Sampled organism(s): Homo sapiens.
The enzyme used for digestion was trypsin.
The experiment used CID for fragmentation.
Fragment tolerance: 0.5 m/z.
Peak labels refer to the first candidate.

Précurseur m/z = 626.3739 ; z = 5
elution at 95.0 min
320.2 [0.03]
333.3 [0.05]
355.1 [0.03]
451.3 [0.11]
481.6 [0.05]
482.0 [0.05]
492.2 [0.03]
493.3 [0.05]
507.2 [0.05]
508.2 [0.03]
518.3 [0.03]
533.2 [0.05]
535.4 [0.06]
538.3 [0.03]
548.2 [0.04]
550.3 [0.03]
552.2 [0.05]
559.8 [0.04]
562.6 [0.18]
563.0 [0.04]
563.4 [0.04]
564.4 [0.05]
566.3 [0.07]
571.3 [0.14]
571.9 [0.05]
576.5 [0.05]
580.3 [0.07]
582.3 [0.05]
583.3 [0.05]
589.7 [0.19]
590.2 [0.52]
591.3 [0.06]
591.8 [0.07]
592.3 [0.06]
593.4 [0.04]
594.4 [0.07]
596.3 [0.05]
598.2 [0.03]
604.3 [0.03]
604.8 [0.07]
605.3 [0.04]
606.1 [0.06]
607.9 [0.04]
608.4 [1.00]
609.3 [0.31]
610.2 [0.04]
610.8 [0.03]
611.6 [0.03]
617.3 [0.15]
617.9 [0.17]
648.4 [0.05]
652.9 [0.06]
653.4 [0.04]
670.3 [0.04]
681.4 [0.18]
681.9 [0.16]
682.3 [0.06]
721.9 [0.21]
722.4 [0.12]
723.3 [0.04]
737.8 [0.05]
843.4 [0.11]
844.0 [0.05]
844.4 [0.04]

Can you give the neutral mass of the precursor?
By the relation M = (m/z − 1.00728) × 5, M is 3126.833 Da.

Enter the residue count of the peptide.
Length: 17 residues.

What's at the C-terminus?
K (lysine).

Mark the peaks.
451.3 (y1 +K[TMTpro]) | 571.3 (y5++) | 843.4 (y10++) | 721.9 (b7++) | 681.4 (y7++ or y13-H2O+++)

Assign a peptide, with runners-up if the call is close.
- [TMTpro]-FK[TMTpro]GQILM[Oxidation]PNIGYGSNK[TMTpro]K[TMTpro]	99%